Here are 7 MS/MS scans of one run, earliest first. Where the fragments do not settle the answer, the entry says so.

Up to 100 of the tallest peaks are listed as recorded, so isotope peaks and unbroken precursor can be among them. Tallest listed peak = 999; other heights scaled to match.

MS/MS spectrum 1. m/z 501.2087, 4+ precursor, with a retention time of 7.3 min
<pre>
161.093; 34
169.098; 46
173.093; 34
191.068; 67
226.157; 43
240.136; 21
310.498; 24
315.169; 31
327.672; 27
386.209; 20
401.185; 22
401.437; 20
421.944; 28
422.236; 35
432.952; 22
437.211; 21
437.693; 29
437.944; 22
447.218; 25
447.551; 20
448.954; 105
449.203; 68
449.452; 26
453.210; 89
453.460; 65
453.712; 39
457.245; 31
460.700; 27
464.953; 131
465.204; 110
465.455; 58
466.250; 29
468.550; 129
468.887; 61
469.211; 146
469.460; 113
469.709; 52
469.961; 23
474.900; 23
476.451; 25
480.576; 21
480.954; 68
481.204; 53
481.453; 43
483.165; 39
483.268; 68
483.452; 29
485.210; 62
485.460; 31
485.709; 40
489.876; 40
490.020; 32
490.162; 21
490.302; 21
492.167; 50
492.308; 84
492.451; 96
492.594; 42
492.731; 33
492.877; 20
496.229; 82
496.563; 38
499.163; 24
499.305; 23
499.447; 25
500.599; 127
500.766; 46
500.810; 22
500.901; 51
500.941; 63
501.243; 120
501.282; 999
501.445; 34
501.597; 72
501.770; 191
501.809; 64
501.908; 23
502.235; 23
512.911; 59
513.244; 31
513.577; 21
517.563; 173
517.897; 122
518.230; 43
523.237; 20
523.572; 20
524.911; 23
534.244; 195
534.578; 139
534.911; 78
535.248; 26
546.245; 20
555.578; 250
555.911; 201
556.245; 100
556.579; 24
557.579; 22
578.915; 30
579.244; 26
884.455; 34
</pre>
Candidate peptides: unassigned

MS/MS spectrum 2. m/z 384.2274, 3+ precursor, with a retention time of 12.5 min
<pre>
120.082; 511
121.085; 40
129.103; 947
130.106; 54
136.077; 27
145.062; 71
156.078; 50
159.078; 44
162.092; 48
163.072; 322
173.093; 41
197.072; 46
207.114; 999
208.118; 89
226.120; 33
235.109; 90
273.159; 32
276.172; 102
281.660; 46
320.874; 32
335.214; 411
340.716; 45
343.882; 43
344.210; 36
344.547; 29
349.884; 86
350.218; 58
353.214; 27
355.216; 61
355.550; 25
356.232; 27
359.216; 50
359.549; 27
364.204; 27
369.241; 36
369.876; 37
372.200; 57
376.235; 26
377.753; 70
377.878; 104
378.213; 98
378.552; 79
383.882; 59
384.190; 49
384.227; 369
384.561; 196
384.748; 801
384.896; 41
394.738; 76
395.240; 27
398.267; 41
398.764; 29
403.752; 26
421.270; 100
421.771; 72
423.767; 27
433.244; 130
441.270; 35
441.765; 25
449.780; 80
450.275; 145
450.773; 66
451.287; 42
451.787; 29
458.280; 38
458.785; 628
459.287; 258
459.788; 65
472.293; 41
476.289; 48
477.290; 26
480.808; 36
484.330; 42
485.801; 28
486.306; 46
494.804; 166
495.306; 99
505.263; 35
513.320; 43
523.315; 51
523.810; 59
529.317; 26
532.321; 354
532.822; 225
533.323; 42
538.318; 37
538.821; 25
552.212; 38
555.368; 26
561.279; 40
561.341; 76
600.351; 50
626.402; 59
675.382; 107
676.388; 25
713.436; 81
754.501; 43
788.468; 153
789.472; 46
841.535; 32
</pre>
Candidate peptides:
  SFKLNKKAASG (0.99)
Peak labels: 163.072 (y2), 433.244 (y5), 561.341 (y6), 675.382 (y7), 788.468 (y8), 394.738 (y8++), 458.785 (y9++), 532.321 (y10++), 355.216 (y10+++), 235.109 (b2), 476.289 (b4), 423.767 (b7++), 494.804 (b9++), 538.318 (b10++), 145.062 (y2-H2O), 449.780 (y9-H2O++), 523.315 (y10-H2O++), 523.810 (y10-NH3++), 458.280 (b4-H2O), 450.275 (b8-H2O++), 485.801 (b9-H2O++), 529.317 (b10-H2O++), 207.114 (a2), 335.214 (a3), 378.552 (prec-NH3+++), 384.227 (prec+++), 159.078 (internal-AS), 276.172 (internal-FK), 356.232 (internal-KLN), 484.330 (internal-KLNK), 120.082 (Imm-F), 121.085 (Imm-F iso1), 208.118 (a2 iso1), 355.550 (y10+++ iso1), 384.561 (prec+++ iso1), 384.896 (prec+++ iso2), 395.240 (y8++ iso1), 450.773 (b8-H2O++ iso1), 459.287 (y9++ iso1), 459.788 (y9++ iso2), 477.290 (b4 iso1), 495.306 (b9++ iso1), 532.822 (y10++ iso1), 533.323 (y10++ iso2), 538.821 (b10++ iso1), 676.388 (y7 iso1), 789.472 (y8 iso1)

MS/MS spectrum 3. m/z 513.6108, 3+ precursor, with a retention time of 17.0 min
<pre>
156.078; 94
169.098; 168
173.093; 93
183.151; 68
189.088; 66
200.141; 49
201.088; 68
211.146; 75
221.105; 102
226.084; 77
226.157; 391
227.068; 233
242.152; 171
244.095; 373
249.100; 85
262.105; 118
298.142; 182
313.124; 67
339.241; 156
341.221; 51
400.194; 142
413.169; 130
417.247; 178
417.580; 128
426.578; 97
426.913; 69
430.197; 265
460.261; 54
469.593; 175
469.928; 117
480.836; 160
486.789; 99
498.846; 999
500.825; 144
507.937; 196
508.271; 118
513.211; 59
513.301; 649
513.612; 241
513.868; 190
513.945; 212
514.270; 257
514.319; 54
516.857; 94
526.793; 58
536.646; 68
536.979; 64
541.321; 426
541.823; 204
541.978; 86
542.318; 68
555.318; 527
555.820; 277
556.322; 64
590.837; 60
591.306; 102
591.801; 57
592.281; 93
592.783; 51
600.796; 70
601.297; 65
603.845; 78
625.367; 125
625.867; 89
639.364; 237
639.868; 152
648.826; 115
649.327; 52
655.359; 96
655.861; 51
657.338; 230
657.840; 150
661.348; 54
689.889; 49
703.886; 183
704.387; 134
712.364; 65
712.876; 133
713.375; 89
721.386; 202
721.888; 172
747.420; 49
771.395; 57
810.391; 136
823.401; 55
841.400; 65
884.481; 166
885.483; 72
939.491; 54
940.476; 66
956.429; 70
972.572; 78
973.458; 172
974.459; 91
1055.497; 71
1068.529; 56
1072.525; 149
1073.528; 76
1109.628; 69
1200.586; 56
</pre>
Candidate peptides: no reliable match

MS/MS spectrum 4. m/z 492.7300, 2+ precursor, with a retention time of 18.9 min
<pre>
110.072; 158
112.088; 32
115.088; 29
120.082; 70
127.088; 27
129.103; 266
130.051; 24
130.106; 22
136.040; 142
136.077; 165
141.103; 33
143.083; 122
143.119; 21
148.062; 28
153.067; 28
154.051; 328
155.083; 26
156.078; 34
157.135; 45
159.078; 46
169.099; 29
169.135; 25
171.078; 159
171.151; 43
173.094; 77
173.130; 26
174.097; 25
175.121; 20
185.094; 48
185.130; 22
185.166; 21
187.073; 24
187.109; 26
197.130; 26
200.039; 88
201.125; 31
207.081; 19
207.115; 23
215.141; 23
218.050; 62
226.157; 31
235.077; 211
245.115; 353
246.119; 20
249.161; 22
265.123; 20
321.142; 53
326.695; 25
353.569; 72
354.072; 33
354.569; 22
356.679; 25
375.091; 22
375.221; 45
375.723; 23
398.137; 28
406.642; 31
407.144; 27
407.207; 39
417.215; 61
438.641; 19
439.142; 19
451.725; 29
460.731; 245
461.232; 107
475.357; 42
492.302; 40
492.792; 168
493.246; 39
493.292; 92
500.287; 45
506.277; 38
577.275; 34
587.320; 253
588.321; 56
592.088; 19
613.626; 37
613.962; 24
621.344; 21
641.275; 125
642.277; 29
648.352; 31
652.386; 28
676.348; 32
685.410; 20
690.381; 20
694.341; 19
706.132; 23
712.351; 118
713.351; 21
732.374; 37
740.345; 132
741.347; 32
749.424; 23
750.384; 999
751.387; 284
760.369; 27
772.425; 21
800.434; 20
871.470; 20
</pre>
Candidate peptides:
  SM[Oxidation]YSRVPE (0.95)
Peak labels: 148.062 (y1), 245.115 (y2), 500.287 (y4), 587.320 (y5), 750.384 (y6), 235.077 (b2), 398.137 (b3), 641.275 (b5), 321.142 (b5++), 740.345 (b6), 130.051 (y1-H2O), 732.374 (y6-H2O), 171.078 (b2-CH4SO), 577.275 (b5-CH4SO), 676.348 (b6-CH4SO), 207.081 (a2), 712.351 (a6), 460.731 (prec-CH4SO++), 407.207 (internal-YSR), 506.277 (internal-YSRV), 112.088 (Imm-R-NH3), 136.077 (Imm-Y), 246.119 (y2 iso1), 461.232 (prec-CH4SO++ iso1), 588.321 (y5 iso1), 642.277 (b5 iso1), 713.351 (a6 iso1), 741.347 (b6 iso1), 751.387 (y6 iso1)

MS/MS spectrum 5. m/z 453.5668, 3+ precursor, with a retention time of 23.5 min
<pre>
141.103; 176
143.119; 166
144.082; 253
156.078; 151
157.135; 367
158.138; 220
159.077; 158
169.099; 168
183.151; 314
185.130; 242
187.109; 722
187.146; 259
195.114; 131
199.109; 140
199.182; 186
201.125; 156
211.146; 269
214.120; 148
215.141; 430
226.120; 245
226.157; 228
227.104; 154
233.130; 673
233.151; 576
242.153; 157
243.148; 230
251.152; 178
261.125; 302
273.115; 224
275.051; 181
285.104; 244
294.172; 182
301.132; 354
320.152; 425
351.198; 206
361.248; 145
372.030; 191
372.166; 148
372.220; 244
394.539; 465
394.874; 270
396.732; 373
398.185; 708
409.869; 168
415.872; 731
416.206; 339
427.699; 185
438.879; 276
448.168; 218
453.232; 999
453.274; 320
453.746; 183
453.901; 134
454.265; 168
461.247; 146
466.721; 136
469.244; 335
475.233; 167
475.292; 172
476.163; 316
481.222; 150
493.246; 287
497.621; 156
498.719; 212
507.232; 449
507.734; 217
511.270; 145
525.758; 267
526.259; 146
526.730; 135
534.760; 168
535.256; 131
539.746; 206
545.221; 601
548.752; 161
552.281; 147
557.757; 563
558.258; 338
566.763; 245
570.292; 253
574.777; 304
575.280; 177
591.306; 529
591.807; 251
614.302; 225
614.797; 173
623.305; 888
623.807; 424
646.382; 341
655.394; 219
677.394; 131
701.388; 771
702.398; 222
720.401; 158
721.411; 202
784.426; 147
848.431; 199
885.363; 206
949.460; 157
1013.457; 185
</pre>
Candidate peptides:
  LPYHM[Oxidation]PENKTI (0.99)
Peak labels: 233.151 (y2), 361.248 (y3), 475.292 (y4), 701.388 (y6), 351.198 (y6++), 848.431 (y7), 493.246 (y8++), 574.777 (y9++), 623.305 (y10++), 415.872 (y10+++), 211.146 (b2), 511.270 (b4), 614.302 (b10++), 215.141 (y2-H2O), 784.426 (y7-CH4SO), 461.247 (y8-CH4SO++), 591.306 (y10-CH4SO++), 183.151 (a2), 398.185 (internal-PYH), 448.168 (internal-YHM[Oxidation]), 469.244 (internal-PENK), 545.221 (internal-PYHM[Oxidation]), 570.292 (internal-PENKT), 416.206 (y10+++ iso1), 575.280 (y9++ iso1), 591.807 (y10-CH4SO++ iso1), 623.807 (y10++ iso1)

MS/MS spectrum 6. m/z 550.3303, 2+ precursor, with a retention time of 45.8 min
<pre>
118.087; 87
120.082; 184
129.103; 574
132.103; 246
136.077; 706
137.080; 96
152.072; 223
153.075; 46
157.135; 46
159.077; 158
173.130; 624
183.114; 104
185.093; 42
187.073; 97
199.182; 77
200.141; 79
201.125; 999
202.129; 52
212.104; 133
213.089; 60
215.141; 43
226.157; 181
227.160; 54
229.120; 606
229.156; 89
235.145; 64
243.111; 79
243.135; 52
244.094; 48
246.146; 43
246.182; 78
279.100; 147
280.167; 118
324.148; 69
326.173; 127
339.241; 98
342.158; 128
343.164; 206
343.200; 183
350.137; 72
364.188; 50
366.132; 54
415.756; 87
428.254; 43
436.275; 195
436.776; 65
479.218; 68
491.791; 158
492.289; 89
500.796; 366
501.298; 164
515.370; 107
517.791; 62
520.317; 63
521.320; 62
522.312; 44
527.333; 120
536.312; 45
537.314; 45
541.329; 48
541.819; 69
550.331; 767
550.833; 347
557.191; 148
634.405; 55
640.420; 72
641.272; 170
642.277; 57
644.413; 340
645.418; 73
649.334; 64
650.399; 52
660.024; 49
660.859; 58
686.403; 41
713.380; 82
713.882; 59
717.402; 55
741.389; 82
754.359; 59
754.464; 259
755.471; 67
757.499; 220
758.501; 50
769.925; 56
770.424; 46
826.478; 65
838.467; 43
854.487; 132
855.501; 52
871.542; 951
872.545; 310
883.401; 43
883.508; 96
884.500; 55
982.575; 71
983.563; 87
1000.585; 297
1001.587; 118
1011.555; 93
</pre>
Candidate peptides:
  VENIERLKV (0.99)
Peak labels: 118.087 (y1), 246.182 (y2), 515.370 (y4), 644.413 (y5), 757.499 (y6), 871.542 (y7), 436.275 (y7++), 1000.585 (y8), 500.796 (y8++), 229.120 (b2), 343.164 (b3), 741.389 (b6), 854.487 (b7), 982.575 (b8), 491.791 (b8++), 229.156 (y2-NH3), 983.563 (y8-NH3), 201.125 (a2), 541.329 (prec-H2O++), 541.819 (prec-NH3++), 550.331 (prec++), 527.333 (internal-ERLK), 202.129 (a2 iso1), 436.776 (y7++ iso1), 492.289 (b8++ iso1), 501.298 (y8++ iso1), 550.833 (prec++ iso1), 645.418 (y5 iso1), 758.501 (y6 iso1), 872.545 (y7 iso1), 1001.587 (y8 iso1)

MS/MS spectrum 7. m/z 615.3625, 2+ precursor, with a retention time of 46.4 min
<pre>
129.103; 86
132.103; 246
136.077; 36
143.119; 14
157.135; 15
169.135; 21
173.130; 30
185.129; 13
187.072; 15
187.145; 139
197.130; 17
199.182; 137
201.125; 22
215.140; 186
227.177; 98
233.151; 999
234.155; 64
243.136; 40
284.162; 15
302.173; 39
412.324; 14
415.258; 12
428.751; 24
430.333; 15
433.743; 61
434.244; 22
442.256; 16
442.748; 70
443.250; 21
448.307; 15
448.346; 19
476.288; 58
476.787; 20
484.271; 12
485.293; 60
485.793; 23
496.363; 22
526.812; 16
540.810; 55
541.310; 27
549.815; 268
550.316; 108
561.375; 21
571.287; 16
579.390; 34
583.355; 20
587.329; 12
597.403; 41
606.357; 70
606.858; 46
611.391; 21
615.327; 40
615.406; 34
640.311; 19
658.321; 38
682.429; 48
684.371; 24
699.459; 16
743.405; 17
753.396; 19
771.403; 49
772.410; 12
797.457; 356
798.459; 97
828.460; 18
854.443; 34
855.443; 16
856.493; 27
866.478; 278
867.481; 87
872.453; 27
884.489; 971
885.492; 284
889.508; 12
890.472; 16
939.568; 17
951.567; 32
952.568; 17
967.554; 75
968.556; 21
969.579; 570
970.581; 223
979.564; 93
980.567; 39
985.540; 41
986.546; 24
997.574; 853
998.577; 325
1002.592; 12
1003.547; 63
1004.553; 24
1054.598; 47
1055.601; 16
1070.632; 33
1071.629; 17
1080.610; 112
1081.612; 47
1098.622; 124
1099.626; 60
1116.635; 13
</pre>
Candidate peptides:
  LLLRDADSITL (0.99)
Peak labels: 132.103 (y1), 233.151 (y2), 890.472 (y8), 1003.547 (y9), 1116.635 (y10), 227.177 (b2), 496.363 (b4), 611.391 (b5), 682.429 (b6), 797.457 (b7), 884.489 (b8), 442.748 (b8++), 997.574 (b9), 1098.622 (b10), 549.815 (b10++), 215.140 (y2-H2O), 415.258 (y4-H2O), 872.453 (y8-H2O), 985.540 (y9-H2O), 866.478 (b8-H2O), 433.743 (b8-H2O++), 979.564 (b9-H2O), 1080.610 (b10-H2O), 540.810 (b10-H2O++), 199.182 (a2), 856.493 (a8), 969.579 (a9), 1070.632 (a10), 606.357 (prec-H2O++), 173.130 (internal-SI-CO), 187.072 (internal-DA), 201.125 (internal-SI), 284.162 (internal-SIT-H2O), 302.173 (internal-SIT), 234.155 (y2 iso1), 434.244 (b8-H2O++ iso1), 443.250 (b8++ iso1), 541.310 (b10-H2O++ iso1), 550.316 (b10++ iso1), 606.858 (prec-H2O++ iso1), 798.459 (b7 iso1), 867.481 (b8-H2O iso1), 885.492 (b8 iso1), 970.581 (a9 iso1), 980.567 (b9-H2O iso1), 986.546 (y9-H2O iso1), 998.577 (b9 iso1), 1004.553 (y9 iso1), 1071.629 (a10 iso1), 1081.612 (b10-H2O iso1), 1099.626 (b10 iso1)

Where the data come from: The sample comes from Homo sapiens. Sample conditions: strain: Karpas-1106P; material: cells (cell line); health: primary mediastinal large B-cell lymphoma; extract: HLA class-I bound peptides (W6/32 immunopurification). The samples were not digested with a protease. For these measurements the instrument was Q Exactive and fragmentation was done by HCD.